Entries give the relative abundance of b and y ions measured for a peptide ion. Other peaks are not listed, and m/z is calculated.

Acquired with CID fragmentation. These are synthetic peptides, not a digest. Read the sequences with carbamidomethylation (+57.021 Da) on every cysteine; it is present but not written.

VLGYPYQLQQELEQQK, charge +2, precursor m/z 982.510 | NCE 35
403.23(3) = y3+
433.24(4) = b4+
530.30(1) = b5+
532.27(8) = y4+
636.33(1) = y10++
645.36(8) = y5+
693.36(3) = b6+
766.39(100) = y12++
774.40(7) = y6+
821.42(6) = b7+
847.92(20) = y13++
876.43(37) = y14++
902.46(11) = y7+
932.98(9) = y15++
934.50(10) = b8+
1030.52(14) = y8+
1062.56(5) = b9+
1143.60(16) = y9+
1190.62(4) = b10+
1271.66(11) = y10+
1319.66(5) = b11+
1432.75(5) = b12+
1434.72(4) = y11+
1531.78(56) = y12+
1561.79(5) = b13+
1689.85(3) = b14+
1751.86(1) = y14+
1817.91(2) = b15+

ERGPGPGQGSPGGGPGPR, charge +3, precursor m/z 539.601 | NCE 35
286.15(2) = b2+
326.16(2) = b7++
343.17(1) = b3+
347.69(91) = y8++
390.19(10) = b8++
391.20(10) = y9++
418.70(5) = b9++
419.71(3) = y10++
426.25(5) = y4+
440.23(2) = b4+
462.22(51) = b10++
483.27(5) = y5+
497.25(4) = b5+
510.75(4) = b11++
560.78(5) = y13++
567.77(2) = b13++
596.28(2) = b14++
597.31(16) = y7+
637.82(3) = y15++
651.32(4) = b7+
666.33(6) = y16++
694.36(100) = y8+
779.38(4) = b8+
781.40(5) = y9+
836.40(3) = b9+
838.42(12) = y10+
923.43(26) = b10+

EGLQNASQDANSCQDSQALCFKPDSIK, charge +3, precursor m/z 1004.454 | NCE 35
347.23(3) = y3+
428.21(2) = b4+
497.75(9) = y8++
542.26(2) = b5+
554.30(4) = y9++
559.31(10) = y5+
589.82(5) = y10++
613.29(2) = b6+
653.84(3) = y11++
687.40(7) = y6+
697.36(8) = y12++
700.33(2) = b7+
754.87(6) = y13++
818.90(4) = y14++
828.38(3) = b8+
834.47(4) = y7+
898.92(21) = y15++
942.43(26) = y16++
943.41(14) = b9+
994.50(7) = y8+
1014.45(1) = b10+
1034.97(27) = y18++
1092.49(37) = y19++
1107.59(3) = y9+
1128.49(3) = b11+
1156.52(24) = y20++
1178.62(3) = y10+
1200.03(100) = y21++
1215.52(2) = b12+
1227.03(4) = b22++
1235.55(39) = y22++
1275.55(3) = b23++
1292.57(57) = y23++
1306.68(1) = y11+
1333.07(2) = b24++
1356.60(6) = y24++
1393.71(4) = y12+
1618.64(1) = b15+

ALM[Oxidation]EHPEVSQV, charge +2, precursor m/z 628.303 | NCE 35
246.14(4) = y2+
332.16(1) = b3+
333.18(13) = y3+
432.25(3) = y4+
461.21(2) = b4+
462.22(7) = b8++
505.73(7) = b9++
536.24(4) = y9++
561.29(18) = y5+
569.76(100) = b10++
592.78(1) = y10++
598.27(13) = b5+
658.34(10) = y6+
795.40(3) = y7+
824.36(9) = b7+
923.43(57) = b8+
924.44(25) = y8+
1010.46(17) = b9+
1071.48(3) = y9+
1138.52(5) = b10+

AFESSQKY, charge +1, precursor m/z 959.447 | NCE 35
310.18(16) = y2+
348.16(21) = b3+
435.19(25) = b4+
438.23(13) = y3+
522.22(23) = b5+
525.27(32) = y4+
612.30(99) = y5+
650.28(100) = b6+
741.34(41) = y6+
778.37(54) = b7+
888.41(9) = y7+

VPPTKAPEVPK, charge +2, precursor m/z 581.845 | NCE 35
197.13(6) = b2+
244.17(8) = y2+
343.23(4) = y3+
395.23(1) = b4+
483.78(29) = y9++
508.79(1) = b10++
523.32(6) = b5+
532.31(100) = y10++
569.33(4) = y5+
594.36(2) = b6+
640.37(8) = y6+
768.46(3) = y7+
820.46(6) = b8+
869.51(3) = y8+
919.52(16) = b9+
966.56(51) = y9+

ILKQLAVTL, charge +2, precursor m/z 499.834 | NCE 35
227.18(15) = b2+
233.15(73) = y2+
242.17(2) = b4++
332.22(13) = y3+
355.27(4) = b3+
383.76(2) = b7++
386.75(2) = y7++
403.26(21) = y4+
434.29(53) = b8++
443.29(4) = y8++
483.33(4) = b4+
516.34(2) = y5+
596.41(37) = b5+
644.40(5) = y6+
667.45(24) = b6+
766.52(100) = b7+
772.49(49) = y7+
867.57(9) = b8+
885.58(5) = y8+